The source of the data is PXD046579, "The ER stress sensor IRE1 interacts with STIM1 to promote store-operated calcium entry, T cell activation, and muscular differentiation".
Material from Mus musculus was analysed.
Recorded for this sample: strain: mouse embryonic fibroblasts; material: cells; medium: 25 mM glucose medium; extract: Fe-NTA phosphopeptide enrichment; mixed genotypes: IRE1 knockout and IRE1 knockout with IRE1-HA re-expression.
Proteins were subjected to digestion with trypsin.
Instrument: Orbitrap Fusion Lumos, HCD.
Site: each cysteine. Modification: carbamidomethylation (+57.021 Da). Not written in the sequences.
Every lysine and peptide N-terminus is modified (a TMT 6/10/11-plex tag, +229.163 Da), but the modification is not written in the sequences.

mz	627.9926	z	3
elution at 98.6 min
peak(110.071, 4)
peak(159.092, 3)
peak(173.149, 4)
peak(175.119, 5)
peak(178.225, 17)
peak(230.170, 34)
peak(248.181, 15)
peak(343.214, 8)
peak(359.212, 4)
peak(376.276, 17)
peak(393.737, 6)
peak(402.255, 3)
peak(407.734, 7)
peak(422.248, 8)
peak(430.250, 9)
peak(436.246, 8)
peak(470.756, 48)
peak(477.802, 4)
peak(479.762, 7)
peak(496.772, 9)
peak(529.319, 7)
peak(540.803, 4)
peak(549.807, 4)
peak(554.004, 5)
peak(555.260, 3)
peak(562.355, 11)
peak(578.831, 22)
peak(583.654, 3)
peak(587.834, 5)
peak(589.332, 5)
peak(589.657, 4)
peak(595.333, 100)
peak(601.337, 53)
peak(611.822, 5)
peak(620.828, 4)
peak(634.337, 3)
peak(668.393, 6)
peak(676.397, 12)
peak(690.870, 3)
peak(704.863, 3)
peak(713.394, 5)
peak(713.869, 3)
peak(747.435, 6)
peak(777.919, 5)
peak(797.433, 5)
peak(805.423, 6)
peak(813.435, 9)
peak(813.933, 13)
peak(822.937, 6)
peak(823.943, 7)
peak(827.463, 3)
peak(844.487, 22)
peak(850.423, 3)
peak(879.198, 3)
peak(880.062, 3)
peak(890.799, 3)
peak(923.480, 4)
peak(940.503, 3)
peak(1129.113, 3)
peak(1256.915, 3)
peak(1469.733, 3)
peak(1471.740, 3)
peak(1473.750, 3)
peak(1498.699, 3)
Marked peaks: y1 at 376.28; y2 at 562.36; y3 at 676.40; y4 at 747.44; y5 at 844.49; b1 at 359.21; b2 at 430.25; b3 at 529.32; b4^2+ at 343.21; b5^2+ at 407.73; b6^2+ at 436.25; y5-NH3 at 827.46; y11-H3PO4^2+ at 713.39; b4-NH3 at 668.39; b5-NH3 at 797.43; b7-H3PO4 at 940.50; b7-H3PO4^2+ at 470.76; b10-H3PO4^2+ at 611.82; b11-H3PO4^2+ at 704.86; a2 at 402.26; precursor-H3PO4^3+ at 595.33; immonium W at 159.09; whole tag at 230.17
Suggested sequence: EAVREGS[Phospho]PANWK
How sure: 0.99
PTMs: phosphorylation on S7
Elemental formula: C74[13C]8H131N20[15N]2O26P
Precursor error: +0.4 ppm
Matched intensity: 54%
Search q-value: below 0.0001
Observed mass: 1880.956 Da
Order taken from the database: none